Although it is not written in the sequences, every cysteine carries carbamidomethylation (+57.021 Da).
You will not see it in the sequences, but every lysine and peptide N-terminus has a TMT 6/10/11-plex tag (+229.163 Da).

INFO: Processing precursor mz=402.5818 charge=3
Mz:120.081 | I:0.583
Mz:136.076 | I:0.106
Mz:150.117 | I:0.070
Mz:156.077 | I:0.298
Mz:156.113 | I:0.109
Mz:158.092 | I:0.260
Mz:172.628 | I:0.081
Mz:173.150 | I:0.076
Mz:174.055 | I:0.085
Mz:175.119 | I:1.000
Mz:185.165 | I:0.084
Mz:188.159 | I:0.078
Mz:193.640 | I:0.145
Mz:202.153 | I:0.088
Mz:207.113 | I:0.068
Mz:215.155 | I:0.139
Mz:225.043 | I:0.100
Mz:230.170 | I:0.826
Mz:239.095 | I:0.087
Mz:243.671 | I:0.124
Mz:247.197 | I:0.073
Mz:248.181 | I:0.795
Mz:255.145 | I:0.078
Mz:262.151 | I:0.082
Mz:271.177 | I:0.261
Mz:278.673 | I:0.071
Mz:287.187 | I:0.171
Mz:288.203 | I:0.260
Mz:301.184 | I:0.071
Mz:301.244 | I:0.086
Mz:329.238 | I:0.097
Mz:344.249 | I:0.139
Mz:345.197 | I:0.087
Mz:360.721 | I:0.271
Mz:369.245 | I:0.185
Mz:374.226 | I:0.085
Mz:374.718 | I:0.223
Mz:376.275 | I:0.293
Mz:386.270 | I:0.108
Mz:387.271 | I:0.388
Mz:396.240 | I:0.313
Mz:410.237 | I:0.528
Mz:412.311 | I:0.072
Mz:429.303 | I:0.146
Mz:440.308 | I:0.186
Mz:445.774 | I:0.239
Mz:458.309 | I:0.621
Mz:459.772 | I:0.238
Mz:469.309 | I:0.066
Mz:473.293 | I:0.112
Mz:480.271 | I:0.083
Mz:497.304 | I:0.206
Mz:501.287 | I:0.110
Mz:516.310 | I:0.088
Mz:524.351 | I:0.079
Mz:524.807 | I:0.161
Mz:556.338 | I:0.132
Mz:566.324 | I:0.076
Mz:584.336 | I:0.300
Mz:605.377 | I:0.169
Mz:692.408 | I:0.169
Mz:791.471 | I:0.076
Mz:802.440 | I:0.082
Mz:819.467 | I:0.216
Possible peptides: {"RQSFAVLR": "99%"}
Mods: only the fixed ones
Molecular formula: C51[13C]4H93N16[15N]O13
Calculated mass: 1204.7243 Da
Error: -0.6 ppm
Explained intensity: 54%
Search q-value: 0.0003
Measured neutral mass: 1204.724 Da
Residues whose order the peaks leave open: none
Peaks accounted for: immonium F at 120.08, y1-NH3 at 158.09, y1 at 175.12, b1(2+) at 193.64, cleaved tag at 230.17, y2-NH3 at 271.18, y2 at 288.20, b3(2+) at 301.18, b4(2+) at 374.72, b1 at 386.27, y3 at 387.27, b5(2+) at 410.24, y4 at 458.31, b6(2+) at 459.77, b2-NH3 at 497.30, b7(2+) at 516.31, b3-NH3 at 584.34, y5 at 605.38, y6 at 692.41, a5 at 791.47, b5-NH3 at 802.44, b5 at 819.47

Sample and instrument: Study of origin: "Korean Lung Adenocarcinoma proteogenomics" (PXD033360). This sample is of Homo sapiens origin. The sample: material: lung tissue; clinical group: never-smoker lung adenocarcinoma without EGFR or ALK alteration; extract: tryptic peptides, high-pH reversed-phase fraction, global proteome; fraction: 10. Protease: trypsin. Mass spectrometer Q Exactive, fragmentation HCD.